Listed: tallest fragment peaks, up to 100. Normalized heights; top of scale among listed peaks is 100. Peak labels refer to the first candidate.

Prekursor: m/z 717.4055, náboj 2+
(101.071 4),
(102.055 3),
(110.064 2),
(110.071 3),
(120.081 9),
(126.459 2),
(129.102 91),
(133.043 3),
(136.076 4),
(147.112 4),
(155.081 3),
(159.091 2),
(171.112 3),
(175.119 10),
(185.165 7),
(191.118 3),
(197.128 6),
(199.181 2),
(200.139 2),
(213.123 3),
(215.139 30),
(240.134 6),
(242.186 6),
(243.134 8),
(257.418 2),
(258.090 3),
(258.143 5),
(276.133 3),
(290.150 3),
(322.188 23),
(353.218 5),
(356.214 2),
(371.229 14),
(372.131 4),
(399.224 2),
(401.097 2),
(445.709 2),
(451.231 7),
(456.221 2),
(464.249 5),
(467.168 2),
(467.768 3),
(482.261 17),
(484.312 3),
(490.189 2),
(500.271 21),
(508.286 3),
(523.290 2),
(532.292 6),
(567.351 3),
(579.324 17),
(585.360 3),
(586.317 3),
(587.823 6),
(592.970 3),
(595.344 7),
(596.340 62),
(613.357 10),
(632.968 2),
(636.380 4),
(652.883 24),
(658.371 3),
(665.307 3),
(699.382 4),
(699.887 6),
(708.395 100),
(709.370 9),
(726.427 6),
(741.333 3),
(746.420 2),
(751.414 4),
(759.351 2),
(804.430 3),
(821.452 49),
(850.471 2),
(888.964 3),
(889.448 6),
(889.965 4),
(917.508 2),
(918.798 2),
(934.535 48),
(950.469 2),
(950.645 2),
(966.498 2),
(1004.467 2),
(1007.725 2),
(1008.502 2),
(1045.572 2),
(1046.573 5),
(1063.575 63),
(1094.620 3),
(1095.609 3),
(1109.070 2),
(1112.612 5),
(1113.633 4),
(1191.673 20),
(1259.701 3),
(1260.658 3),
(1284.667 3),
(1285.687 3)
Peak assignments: 175.12 -> y1, 322.19 -> y2, 451.23 -> y3, 579.32 -> y4, 821.45 -> y6, 934.54 -> y7, 467.77 -> y7++, 1063.58 -> y8, 532.29 -> y8++, 1191.67 -> y9, 596.34 -> y9++, 652.88 -> y10++, 243.13 -> b2, 371.23 -> b3, 500.27 -> b4, 613.36 -> b5, 1112.61 -> b9, 1259.70 -> b10, 804.43 -> y6-NH3, 917.51 -> y7-NH3, 1045.57 -> y8-H2O, 523.29 -> y8-H2O++, 587.82 -> y9-NH3++, 353.22 -> b3-H2O, 482.26 -> b4-H2O, 595.34 -> b5-H2O, 1094.62 -> b9-H2O, 102.06 -> a1, 215.14 -> a2, 585.36 -> a5, 708.40 -> precursor-H2O++, 240.13 -> internal-KE-H2O, 242.19 -> internal-LK, 258.14 -> internal-KE, 484.31 -> internal-LKEL, 120.08 -> imm. F
Best match: ELKELLEKEFR
Confidence in the match: very strong
Modifications: none
Formula: C65H108N16O20
Calculated monoisotopic mass: 1432.7926 Da
Precursor mass error: +2.7 ppm
Share of listed intensity explained: 68%
Bonds covered: 9 of 10
Protein match: Filaggrin (FLG, P20930)
Position in protein: 32-42
Species: Homo sapiens
Neutral mass: 1432.796 Da

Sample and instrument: Source organism: Homo sapiens. The digesting enzyme was trypsin. Acquired with HCD fragmentation.